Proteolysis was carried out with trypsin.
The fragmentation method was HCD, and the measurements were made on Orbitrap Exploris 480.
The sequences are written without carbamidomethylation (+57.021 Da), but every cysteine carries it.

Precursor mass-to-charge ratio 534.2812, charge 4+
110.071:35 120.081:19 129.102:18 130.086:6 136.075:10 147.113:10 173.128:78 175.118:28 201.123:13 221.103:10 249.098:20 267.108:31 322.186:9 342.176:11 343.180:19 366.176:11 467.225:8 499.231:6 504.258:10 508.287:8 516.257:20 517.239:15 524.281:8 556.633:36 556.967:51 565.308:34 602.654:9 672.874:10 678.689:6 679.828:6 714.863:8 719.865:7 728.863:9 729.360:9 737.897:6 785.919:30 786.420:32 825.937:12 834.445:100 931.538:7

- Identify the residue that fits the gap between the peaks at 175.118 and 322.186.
  Measured gap 147.068 versus residue mass 147.068: a match to phenylalanine (F).

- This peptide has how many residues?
  Residue count: 19.

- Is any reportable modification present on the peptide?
  No, nothing to report.

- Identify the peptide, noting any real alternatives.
  TVEHPPEQERPGVIGSVFR, very high

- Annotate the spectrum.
  y1 +R (175.118), y2 +F (322.186), y4 +SV (508.287), y5 +G (565.308), y9 (931.538), y12^2 +QER (672.874), y14^2 +PE (785.919), y14^3 (524.281), y15^2 +P (834.445), y15^3 (556.633), b2 +TV (201.123), b4 +EH (467.225), b13^2 (728.863), y15-17^2 (825.937), a2 (173.128), internal EH-18 (249.098), internal EH (267.108), internal VEH (366.176), immonium H (110.071), immonium F (120.081), y15^3 iso1 (556.967), b13^2 iso1 (729.360), y14^2 iso1 (786.420)

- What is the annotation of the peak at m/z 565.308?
  m/z 565.308 represents y5, namely the last 5 residues (GSVFR), charge 1+.

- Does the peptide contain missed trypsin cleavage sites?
  None.

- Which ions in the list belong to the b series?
  b2, b4 and b13.

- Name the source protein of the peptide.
  (rape) hypothetical protein (DARMORV10_C04P65460.1, A0A816JXF1, Brassica napus), residues 43 to 61 (other genes whose proteins hold it: 4).